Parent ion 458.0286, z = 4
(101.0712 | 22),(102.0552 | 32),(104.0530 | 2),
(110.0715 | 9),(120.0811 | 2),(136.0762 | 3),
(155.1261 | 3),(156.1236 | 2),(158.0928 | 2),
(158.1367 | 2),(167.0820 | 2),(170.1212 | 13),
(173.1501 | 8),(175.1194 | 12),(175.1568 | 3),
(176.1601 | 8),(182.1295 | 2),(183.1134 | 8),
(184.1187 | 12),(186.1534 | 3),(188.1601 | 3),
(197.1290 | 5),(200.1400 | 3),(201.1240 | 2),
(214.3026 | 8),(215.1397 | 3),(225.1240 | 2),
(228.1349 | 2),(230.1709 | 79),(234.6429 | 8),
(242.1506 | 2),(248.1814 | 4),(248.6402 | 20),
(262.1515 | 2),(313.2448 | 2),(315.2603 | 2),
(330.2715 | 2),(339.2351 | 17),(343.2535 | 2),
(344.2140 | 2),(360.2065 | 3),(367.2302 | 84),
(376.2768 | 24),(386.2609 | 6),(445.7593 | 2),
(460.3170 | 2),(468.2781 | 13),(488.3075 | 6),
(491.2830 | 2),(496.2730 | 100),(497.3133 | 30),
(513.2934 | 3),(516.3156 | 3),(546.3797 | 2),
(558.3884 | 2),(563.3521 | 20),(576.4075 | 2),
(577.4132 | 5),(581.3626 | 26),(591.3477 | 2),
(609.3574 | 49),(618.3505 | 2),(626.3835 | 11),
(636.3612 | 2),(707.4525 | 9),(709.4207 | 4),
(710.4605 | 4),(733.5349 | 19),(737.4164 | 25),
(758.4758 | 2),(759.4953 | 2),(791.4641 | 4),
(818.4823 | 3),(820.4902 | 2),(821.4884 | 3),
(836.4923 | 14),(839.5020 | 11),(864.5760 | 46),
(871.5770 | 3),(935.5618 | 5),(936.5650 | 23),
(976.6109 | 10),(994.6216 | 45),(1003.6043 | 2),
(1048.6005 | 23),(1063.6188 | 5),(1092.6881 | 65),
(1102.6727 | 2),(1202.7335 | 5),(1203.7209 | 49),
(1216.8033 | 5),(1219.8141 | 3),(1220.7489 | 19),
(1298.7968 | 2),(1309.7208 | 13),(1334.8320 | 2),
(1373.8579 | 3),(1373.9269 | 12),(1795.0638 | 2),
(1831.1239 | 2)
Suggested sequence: (tmt)-HELQVEMK(tmt)K(tmt), probability 99%
Mods: a TMT 6/10/11-plex tag on the N-terminus, a TMT 6/10/11-plex tag on K8 and a TMT 6/10/11-plex tag on K9; Molecular formula: C73[13C]12H144N17[15N]3O21S; Calculated monoisotopic mass: 1828.0849 Da; Mass error: +0.2 ppm; Matched intensity: 67%; Backbone bonds with an ion: 8 of 8; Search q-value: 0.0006; Precursor neutral mass: 1828.085 Da; Stretches of unproven order: none
Identified fragments:
101.0712 → Imm-Q
102.0552 → Imm-E
104.0530 → Imm-M
110.0715 → Imm-H
184.1187 → b1^2+
200.1400 → int QV-CO
228.1349 → int QV
230.1709 → cleaved tag
242.1506 → int LQ
248.6402 → b2^2+
339.2351 → a1
360.2065 → b4-H2O^2+
367.2302 → b1
376.2768 → y1
468.2781 → a2
488.3075 → y4-H2O^2+
496.2730 → b2
497.3133 → y4^2+
581.3626 → a3
591.3477 → b3-H2O
609.3574 → b3
618.3505 → int EMK(tmt)
709.4207 → a4
733.5349 → y2
737.4164 → b4
818.4823 → b5-H2O
836.4923 → b5
864.5760 → y3
1092.6881 → y5
1202.7335 → y6-H2O
1203.7209 → y6-NH3
1220.7489 → y6

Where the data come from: The sample was prepared from Homo sapiens. Experimental condition: strain: iPSC line with NKX2-1 GFP and SFTPC tdTomato reporters; material: iPSC-derived alveolar epithelial type 2 cells; genotype: doxycycline-inducible KRAS G12D in AAVS1; extract: whole proteome; tmt mix: doxycycline vs vehicle. Digestion of the proteins employed trypsin. Source instrument: Q Exactive HF-X. Processing: isotope clusters collapsed and converted to charge 1; other peaks left as measured.